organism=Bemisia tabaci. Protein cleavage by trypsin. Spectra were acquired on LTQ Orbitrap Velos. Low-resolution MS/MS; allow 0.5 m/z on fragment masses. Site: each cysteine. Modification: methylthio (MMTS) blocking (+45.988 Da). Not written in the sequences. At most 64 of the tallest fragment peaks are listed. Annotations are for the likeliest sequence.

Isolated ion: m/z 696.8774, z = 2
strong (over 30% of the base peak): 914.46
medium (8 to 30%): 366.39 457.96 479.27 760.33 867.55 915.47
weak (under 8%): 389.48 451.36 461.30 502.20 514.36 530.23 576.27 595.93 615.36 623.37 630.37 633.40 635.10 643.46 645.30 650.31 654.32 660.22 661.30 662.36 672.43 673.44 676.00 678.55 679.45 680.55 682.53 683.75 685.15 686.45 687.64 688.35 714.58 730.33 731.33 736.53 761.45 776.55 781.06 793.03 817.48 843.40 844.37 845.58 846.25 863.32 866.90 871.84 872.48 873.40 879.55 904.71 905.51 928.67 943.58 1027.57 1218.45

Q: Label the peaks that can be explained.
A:
mz,ion
457.96,y8++
479.27,b4
514.36,y9++
530.23,y4
576.27,b5
595.93,y10++
645.30,b6-H2O
730.33,y6
731.33,y6 isotope
817.48,y7
863.32,b8
914.46,y8
915.47,y8 isotope
1027.57,y9

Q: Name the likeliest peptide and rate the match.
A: SDYLPSSIELLR, probability 90%

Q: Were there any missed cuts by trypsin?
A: No missed cleavages.